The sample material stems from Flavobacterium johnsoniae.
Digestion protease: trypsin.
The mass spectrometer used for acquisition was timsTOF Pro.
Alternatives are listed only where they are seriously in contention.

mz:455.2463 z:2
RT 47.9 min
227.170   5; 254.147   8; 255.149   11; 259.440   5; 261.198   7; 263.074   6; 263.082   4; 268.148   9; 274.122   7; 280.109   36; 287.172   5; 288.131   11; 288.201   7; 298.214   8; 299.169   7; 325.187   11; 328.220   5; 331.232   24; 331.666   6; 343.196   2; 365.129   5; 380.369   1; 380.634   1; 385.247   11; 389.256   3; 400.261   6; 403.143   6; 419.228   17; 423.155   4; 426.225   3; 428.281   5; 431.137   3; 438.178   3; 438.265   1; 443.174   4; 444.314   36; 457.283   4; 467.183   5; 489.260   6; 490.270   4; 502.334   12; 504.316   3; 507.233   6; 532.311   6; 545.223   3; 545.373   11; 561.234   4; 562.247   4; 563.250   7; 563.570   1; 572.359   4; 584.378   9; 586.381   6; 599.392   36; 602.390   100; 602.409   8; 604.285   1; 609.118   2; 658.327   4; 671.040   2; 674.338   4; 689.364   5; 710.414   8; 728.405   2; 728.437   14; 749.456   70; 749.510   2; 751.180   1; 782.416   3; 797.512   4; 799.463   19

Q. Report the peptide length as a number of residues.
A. 8 residues.

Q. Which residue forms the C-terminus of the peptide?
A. That is lysine (K).

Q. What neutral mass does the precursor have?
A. Subtract 1.00728 from the m/z and multiply the result by 2: 908.478 Da.

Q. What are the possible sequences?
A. C(cam)FGTLLAK
Match probability: 99%
Lower-ranked matches: none

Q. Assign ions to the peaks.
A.
331.232	y3+ +LAK
444.314	y4+ +L
545.373	y5+ +T
602.390	y6+ +G
749.456	y7+ +F
365.129	b3+ +C(cam)FG
584.378	y6-H2O+
674.338	b6-H2O+
280.109	a2+
298.214	LLA internal
385.247	GTLL internal
419.228	FGTL internal

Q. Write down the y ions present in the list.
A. y3, y4, y5, y6 and y7.